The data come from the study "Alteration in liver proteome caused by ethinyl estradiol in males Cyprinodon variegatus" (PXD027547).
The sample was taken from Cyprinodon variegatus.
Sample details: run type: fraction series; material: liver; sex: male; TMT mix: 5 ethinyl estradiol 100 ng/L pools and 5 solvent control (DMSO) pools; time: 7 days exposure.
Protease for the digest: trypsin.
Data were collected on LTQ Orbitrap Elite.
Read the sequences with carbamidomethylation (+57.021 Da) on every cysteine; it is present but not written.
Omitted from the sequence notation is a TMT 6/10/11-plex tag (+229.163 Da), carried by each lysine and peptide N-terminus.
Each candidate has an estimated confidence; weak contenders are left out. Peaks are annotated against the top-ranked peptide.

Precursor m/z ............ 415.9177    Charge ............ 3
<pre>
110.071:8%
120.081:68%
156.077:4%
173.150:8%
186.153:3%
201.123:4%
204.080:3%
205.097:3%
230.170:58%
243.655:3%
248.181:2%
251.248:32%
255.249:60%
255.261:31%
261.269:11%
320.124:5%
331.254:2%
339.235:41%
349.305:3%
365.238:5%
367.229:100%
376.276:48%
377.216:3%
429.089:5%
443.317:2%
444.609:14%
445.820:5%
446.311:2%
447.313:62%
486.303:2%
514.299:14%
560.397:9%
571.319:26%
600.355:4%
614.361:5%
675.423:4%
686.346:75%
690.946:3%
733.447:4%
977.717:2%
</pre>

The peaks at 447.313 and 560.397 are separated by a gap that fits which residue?
gap=113.084; residue=leucine or isoleucine (L/I); residue mass=113.084

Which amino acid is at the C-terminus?
Lysine, K.

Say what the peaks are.
y1 +K at 376.28, y2 +A at 447.31, y3 +L at 560.40, y4 +D at 675.42, b1 +H at 367.23, b2 +F at 514.30, b3 +G at 571.32, b4 +D at 686.35, a1 at 339.24, a2 at 486.30, FG internal at 205.10, FGD internal at 320.12, imm(H) at 110.07, imm(F) at 120.08, tag ion at 230.17

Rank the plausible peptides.
HFGDLAK - very strong, 99%

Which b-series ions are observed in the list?
b1, b2, b3 and b4.

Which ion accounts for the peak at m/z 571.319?
The identity of the m/z 571.319 peak is b3: the first 3 residues (HFG), charge 1+.

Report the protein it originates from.
Cytochrome b-c1 complex subunit 8 (A0A3Q2ED52), residues 4 to 10.